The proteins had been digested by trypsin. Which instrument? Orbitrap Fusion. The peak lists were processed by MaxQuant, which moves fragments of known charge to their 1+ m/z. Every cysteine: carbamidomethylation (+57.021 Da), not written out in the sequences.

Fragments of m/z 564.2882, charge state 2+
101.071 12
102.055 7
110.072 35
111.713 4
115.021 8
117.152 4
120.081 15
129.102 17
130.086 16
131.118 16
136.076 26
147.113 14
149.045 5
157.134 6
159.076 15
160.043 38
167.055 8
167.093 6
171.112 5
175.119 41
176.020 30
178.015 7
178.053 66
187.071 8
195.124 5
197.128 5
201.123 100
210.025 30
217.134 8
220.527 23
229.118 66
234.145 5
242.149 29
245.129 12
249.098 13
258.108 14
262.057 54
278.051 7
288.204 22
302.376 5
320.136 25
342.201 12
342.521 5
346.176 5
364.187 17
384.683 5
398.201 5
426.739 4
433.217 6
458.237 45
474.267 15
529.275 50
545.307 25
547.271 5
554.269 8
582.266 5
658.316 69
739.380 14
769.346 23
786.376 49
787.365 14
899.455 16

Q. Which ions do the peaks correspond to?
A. y1 +R (175.119), y4 +PGE (458.237), y5 +A (529.275), y6 +E (658.316), y7 +Q (786.376), y8 +L (899.455), b2 +DL (229.118), b3 +L (342.201), y7-NH3 (769.346), y7-H2O^2 (384.683), a2 (201.123), immonium Q (101.071), immonium E (102.055)

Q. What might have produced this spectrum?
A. {"DLLQEAPGER": "99%"}